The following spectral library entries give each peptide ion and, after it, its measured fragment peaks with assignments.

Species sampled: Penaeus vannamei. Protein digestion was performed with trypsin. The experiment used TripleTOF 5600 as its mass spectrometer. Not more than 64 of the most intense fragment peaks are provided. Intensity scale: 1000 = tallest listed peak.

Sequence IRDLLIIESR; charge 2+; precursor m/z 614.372
1227.743  1000 prec | 262.154  103 y2 |
966.599  81 b8 | 958.570  54 y8 |
253.164  30 b2-17 | 368.196  29 b3-17 |
262.166  26 | 724.469  26 b6 |
611.385  26 b5 | 843.544  25 y7 |
385.220  25 b3 | 958.523  24 |
938.601  23 | 724.490  23 |
967.586  22 | 724.448  21 |
837.554  20 b7 | 696.477  19 a6 |
1097.646  19 y9-17 | 253.178  18 |
481.281  17 b4-17 | 245.127  17 y2-17 |
1209.734  17 | 617.371  17 y5 |
843.515  16 | 175.121  13 y1 |
730.432  13 | 270.195  13 b2 |
809.551  13 | 617.347  13 |
730.456  12 y6 | 1097.609  12 |
611.363  12 | 938.565  12 |
288.207  12 | 504.270  11 y4 |
594.355  11 b5-17 | 498.303  11 b4
Probability correct: 0.99